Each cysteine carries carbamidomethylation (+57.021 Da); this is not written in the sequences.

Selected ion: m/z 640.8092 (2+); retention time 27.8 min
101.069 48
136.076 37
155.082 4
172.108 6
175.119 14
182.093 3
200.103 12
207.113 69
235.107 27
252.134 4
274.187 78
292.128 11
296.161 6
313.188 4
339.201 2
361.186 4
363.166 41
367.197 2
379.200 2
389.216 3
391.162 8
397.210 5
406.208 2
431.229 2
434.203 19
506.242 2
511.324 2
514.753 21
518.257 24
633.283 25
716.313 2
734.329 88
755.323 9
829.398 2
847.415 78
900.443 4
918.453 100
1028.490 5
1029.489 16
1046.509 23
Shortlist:
#1 AYQALTDEDVR (secure)
Mods: none
Calculated monoisotopic mass: 1279.6044 Da
Mass error: -0.5 ppm
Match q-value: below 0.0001
Observed mass: 1279.604 Da
Assigned peaks: y1 = 175.12, y2 = 274.19, y3 = 389.22, y4 = 518.26, y5 = 633.28, y6 = 734.33, y7 = 847.42, y8 = 918.45, y9 = 1046.51, b2 = 235.11, b3 = 363.17, b4 = 434.20, y6-H2O = 716.31, y7-H2O = 829.40, y8-H2O = 900.44, y9-H2O = 1028.49, y9-NH3 = 1029.49, y9-H2O++ = 514.75, a2 = 207.11, a4 = 406.21, internal QA-CO = 172.11, internal QA = 200.10, internal YQ = 292.13, internal QAL = 313.19, immonium Y = 136.08

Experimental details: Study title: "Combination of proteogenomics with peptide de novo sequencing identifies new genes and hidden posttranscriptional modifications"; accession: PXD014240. Taxonomy: Sordaria macrospora. Enzyme: trypsin.